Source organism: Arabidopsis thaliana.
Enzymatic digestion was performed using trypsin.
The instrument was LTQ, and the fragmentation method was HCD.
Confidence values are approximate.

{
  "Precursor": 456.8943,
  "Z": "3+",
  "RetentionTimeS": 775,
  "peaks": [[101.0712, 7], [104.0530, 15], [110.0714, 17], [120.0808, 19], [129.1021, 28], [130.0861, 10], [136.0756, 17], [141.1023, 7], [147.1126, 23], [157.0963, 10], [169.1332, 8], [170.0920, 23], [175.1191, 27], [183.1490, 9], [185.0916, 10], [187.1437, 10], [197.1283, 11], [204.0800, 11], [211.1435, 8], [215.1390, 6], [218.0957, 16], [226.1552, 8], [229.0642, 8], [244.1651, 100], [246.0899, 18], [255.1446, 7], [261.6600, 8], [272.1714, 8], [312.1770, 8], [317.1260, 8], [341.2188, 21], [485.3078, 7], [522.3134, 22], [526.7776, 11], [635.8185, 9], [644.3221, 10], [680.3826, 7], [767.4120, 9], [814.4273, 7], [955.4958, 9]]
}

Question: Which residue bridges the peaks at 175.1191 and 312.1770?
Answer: The interval measures 137.0579 and matches histidine (H), residue mass 137.0589.

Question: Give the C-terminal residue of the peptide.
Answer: The residue is arginine (R).

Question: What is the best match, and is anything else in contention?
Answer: NMAPSTSGTPIHR
Confidence: confident
Other contenders: none

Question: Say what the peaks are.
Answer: 104.0530 is M immonium | 110.0714 is H immonium | 175.1191 is y1 | 218.0957 is a2 | 229.0642 is b2-NH3 | 246.0899 is b2 | 261.6600 is y4++ | 312.1770 is y2 | 317.1260 is b3 | 522.3134 is y4 | 526.7776 is y10++ | 680.3826 is y6 | 767.4120 is y7 | 955.4958 is y9

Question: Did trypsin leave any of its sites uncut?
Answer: Zero missed sites.

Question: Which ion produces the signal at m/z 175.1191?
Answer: The ion y1 gives the peak at m/z 175.1191; it corresponds to the last residue (R), charge 1+.

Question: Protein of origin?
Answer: Pantothenate kinase 2 (PANK2, Q8L5Y9), residues 31 to 43 (other genes whose proteins hold it: 1).

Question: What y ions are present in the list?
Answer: y1, y2, y4, y6, y7, y9 and y10.